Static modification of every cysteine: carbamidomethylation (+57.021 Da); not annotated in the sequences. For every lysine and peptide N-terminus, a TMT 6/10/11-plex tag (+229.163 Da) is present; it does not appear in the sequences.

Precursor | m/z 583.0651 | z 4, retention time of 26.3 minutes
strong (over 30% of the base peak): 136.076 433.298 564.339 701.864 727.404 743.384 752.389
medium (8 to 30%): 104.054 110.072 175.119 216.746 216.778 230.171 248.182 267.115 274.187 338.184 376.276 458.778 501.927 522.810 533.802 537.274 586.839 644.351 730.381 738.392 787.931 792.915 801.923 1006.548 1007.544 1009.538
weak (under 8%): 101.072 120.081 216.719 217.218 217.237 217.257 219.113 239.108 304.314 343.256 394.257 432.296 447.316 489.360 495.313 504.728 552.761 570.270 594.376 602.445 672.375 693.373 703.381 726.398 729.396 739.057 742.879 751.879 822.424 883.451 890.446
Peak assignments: 376.276 = y(1), 433.298 = y(2), 564.339 = y(3), 727.404 = y(4), 394.257 = b(3)++, 458.778 = b(4)++, 522.810 = b(5)++, 586.839 = b(6)++, 644.351 = b(7)++, 701.864 = b(8)++, 752.389 = b(9)++, 801.923 = b(10)++, 883.451 = b(11)++, 743.384 = b(9)-H2O++, 792.915 = b(10)-H2O++, 101.072 = imm Q, 104.054 = imm M, 136.076 = imm Y, 230.171 = tag ion
Candidate: AKEEQQDDTVYMGK [almost certain]
Chemical formula: C92[13C]12H168N21[15N]3O33S | Stretches of unproven order: A1-E3

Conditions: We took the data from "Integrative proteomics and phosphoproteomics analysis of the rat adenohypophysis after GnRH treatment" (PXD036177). The sample was prepared from Rattus norvegicus. Sample conditions: material: adenohypophysis; multiplexed conditions: negative control and GnRH (gonadorelin) treated. Proteins were cut into peptides with trypsin. Fragmentation was carried out by HCD, with Q Exactive HF as the instrument.